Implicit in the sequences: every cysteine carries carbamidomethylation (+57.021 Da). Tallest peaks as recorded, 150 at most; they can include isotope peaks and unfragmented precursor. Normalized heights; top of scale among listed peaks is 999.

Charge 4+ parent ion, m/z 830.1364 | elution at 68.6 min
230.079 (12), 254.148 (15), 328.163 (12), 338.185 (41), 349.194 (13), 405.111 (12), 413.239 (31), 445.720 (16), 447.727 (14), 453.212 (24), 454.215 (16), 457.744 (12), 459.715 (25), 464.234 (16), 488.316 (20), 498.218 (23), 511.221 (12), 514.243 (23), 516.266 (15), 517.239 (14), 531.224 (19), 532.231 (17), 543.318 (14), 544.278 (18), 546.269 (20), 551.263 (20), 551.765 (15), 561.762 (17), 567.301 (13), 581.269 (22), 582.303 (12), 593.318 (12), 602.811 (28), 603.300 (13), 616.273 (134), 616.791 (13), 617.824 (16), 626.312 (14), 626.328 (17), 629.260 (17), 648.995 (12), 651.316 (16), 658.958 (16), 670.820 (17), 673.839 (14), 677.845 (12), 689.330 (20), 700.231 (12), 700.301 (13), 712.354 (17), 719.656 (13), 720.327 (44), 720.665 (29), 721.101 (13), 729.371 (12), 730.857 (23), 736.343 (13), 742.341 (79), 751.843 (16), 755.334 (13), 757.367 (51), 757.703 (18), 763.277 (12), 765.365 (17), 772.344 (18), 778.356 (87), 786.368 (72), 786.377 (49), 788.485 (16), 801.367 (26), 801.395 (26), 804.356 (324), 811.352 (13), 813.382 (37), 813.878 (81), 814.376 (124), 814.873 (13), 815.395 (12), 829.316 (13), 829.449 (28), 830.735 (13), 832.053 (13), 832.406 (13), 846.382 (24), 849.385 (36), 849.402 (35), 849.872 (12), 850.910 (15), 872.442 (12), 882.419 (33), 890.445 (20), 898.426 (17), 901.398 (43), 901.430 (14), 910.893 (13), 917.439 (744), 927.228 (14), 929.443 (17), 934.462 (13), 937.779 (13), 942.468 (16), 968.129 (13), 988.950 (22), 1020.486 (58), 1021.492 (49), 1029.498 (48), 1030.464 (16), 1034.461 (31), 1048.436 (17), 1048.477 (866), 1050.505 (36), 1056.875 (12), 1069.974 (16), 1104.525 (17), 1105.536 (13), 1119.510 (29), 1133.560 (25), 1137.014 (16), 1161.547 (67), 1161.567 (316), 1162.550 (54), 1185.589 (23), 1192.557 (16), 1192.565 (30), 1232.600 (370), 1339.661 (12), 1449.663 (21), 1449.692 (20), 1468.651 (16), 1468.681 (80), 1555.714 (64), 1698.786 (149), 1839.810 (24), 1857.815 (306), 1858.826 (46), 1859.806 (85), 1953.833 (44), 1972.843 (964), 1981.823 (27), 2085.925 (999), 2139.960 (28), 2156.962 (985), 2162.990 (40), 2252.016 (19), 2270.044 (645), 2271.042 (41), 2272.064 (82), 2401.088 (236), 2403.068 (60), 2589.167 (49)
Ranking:
* AGYKPGDDIMIALDCAASEFYKDGIYDYR (firm)
PTMs: only the fixed ones
Mass error: +3.3 ppm
Explained intensity: 79%
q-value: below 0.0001
Species: Chryseobacterium nematophagum
Precursor neutral mass: 3316.516 Da
Residues the ladder does not order: A1-K4, P5-D7, E19-F20, Y28-R29
Peak assignments: 338.19: y2, 453.21: y3, 616.27: y4, 729.37: y5, 786.38: y6, 901.40: y7, 1029.50: y8, 1192.57: y9, 1468.68: y11, 1555.71: y12, 778.36: y12 2+, 813.88: y13 2+, 849.40: y14 2+, 1857.82: y15, 1972.84: y16, 2085.93: y17, 2156.96: y18, 719.66: y18 3+, 2270.04: y19, 757.37: y19 3+, 2401.09: y20, 1449.66: y25 2+, 689.33: b7, 804.36: b8, 917.44: b9, 1048.48: b10, 1161.57: b11, 1232.60: b12, 730.86: b14 2+, 846.38: b16 2+, 2589.17: b24, 901.43: b25 3+, 1839.81: y15-H2O, 1034.46: y17-H2O 2+, 2139.96: y18-NH3, 1069.97: y18-H2O 2+, 2252.02: y19-H2O, 1030.46: b10-H2O, 1020.49: a10, 413.24: internal-IALD, 498.22: internal-PGDDI, 629.26: internal-PGDDIM, 757.70: y19 3+ iso1, 814.38: y13 2+ iso1, 814.87: y13 2+ iso2, 1021.49: a10 iso1, 1858.83: y15 iso1, 2271.04: y19 iso1, 2272.06: y19 iso2

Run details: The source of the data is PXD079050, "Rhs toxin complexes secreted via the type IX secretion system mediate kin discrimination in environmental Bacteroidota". organism=Chryseobacterium nematophagum. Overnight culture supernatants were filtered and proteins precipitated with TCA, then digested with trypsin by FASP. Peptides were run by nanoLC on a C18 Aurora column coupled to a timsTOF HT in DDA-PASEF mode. Experimental condition: material: culture supernatant (secreted proteins); time: overnight culture; extract: TCA precipitation. Enzyme: trypsin. Tandem mass spectra were obtained on timsTOF HT.